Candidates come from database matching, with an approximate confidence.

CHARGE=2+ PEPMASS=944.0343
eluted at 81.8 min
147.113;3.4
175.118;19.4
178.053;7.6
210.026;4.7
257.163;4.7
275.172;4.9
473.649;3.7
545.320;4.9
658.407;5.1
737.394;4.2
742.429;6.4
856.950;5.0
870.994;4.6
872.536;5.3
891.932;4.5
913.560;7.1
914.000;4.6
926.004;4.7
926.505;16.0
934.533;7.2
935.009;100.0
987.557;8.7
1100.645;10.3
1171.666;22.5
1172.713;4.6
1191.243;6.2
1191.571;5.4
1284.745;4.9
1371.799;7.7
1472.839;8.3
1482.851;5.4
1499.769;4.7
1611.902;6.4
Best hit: QTGKTSIAIDTIINQKR
P(correct): 0.99
Lower-ranked matches: none in contention
Share of listed intensity explained: 31%
Bond coverage: 10 of 16
Residues whose order the peaks leave open: Q1-K4, T11-I12, N14-K16
Ions assigned:
* 175.12 = y1
* 545.32 = y4
* 658.41 = y5
* 870.99 = y16-H2O++
* 872.54 = y7
* 987.56 = y8
* 1100.65 = y9
* 1171.67 = y10
* 1284.75 = y11
* 1371.80 = y12
* 1472.84 = y13

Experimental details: Species listed for the study: Homo sapiens and Mus musculus. Protease: trypsin. The experiment used Q Exactive as its mass spectrometer.